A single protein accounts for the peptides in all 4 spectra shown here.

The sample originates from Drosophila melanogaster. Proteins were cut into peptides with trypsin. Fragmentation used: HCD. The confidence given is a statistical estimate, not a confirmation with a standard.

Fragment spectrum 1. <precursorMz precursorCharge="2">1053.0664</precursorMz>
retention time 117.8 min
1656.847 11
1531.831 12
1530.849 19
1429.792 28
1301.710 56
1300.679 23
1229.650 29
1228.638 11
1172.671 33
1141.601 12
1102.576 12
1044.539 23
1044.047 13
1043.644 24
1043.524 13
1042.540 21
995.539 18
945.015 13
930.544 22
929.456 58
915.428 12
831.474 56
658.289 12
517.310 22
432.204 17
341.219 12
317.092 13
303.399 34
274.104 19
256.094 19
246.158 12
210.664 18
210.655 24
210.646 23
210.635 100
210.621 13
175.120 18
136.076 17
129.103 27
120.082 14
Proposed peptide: DTGIGMTKEELVSNLGTIAR 0.90
Interpreted peaks:
175.120: y1
246.158: y2
517.310: y5
831.474: y8
930.544: y9
1172.671: y11
1301.710: y12
1429.792: y13
1530.849: y14
945.015: y18^2+
995.539: y19^2+
274.104: b3
256.094: b3-H2O
658.289: b7-H2O
915.428: b9-H2O
1044.047: prec-H2O^2+
1044.539: prec-NH3^2+

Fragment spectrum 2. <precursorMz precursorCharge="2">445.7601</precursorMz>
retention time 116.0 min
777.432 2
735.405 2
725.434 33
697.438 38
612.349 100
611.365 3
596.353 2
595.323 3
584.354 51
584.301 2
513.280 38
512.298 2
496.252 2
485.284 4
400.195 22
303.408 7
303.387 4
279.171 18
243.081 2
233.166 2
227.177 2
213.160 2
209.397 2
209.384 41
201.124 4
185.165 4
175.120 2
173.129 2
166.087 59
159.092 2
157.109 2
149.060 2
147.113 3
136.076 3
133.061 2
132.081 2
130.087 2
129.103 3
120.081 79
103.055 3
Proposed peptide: RNELVLF 0.95
Interpreted peaks:
166.087: y1
279.171: y2
400.195: b3
513.280: b4
612.349: b5
725.434: b6
496.252: b4-NH3
595.323: b5-NH3
485.284: a4
584.354: a5
697.438: a6
185.165: int. LV-CO
213.160: int. LV
120.081: Imm-F

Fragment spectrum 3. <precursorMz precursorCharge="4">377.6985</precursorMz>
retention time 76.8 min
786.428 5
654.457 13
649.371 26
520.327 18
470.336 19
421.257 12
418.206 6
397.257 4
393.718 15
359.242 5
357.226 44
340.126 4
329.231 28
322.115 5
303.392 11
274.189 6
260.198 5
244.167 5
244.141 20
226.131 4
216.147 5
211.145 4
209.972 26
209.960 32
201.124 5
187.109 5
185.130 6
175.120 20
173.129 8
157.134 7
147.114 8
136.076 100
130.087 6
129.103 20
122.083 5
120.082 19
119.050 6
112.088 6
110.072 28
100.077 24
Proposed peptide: RSLYSDHEVFVR 0.99
Interpreted peaks:
175.120: y1
274.189: y2
421.257: y3
520.327: y4
649.371: y5
786.428: y6
393.718: y6^2+
244.141: b2
357.226: b3
226.131: b2-H2O
216.147: a2
329.231: a3
173.129: int. SL-CO
201.124: int. SL
322.115: int. SDH-H2O
340.126: int. SDH
110.072: Imm-H
112.088: Imm-R-NH3
120.082: Imm-F
136.076: Imm-Y

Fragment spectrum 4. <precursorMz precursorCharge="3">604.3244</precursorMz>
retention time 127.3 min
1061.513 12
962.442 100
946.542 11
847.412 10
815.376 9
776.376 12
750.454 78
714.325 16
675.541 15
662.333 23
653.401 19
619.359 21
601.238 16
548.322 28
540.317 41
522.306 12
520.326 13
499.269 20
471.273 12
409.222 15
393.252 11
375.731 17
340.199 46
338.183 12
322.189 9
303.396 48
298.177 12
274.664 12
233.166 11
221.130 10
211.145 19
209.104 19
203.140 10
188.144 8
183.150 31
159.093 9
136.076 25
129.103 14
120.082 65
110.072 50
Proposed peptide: FTLHYNADVPLSIHAL 0.99
Interpreted peaks:
203.140: y2
340.199: y3
540.317: y5
653.401: y6
750.454: y7
375.731: y7^2+
499.269: b4
662.333: b5
776.376: b6
847.412: b7
962.442: b8
1061.513: b9
322.189: y3-H2O
522.306: y5-H2O
946.542: y9-H2O
221.130: a2
471.273: a4
183.150: int. PL-CO
209.104: int. HA
211.145: int. PL
298.177: int. PLS
338.183: int. SIH
409.222: int. SIHA
548.322: int. PLSIH
619.359: int. PLSIHA
110.072: Imm-H
120.082: Imm-F
136.076: Imm-Y

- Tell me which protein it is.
  Heat shock protein 75 kDa, mitochondrial (Trap1, A1Z6L9).

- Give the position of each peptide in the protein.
  RSLYSDHEVFVR (81-92), DTGIGMTKEELVSNLGTIAR (141-160), FTLHYNADVPLSIHAL (315-330), RNELVLF (509-515).

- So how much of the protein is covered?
  Together they cover 55 out of 691 residues (8%).